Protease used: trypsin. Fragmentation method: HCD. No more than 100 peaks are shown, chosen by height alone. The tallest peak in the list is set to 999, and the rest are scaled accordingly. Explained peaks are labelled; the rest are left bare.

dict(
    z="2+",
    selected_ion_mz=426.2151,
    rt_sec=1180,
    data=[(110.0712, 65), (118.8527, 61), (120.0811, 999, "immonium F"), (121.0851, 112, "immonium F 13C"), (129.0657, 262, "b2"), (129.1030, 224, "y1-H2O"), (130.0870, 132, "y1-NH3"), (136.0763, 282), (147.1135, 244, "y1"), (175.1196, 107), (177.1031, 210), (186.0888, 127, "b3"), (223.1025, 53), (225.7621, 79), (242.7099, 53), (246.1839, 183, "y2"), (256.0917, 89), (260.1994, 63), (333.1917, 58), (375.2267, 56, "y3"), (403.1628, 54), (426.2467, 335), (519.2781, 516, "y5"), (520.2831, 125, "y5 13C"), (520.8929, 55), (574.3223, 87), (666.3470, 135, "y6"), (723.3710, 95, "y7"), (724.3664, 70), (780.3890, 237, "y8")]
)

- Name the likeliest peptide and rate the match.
  AGGFGSEVK
Match probability: 0.99

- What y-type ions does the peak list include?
  y1, y2, y3, y5, y6, y7 and y8.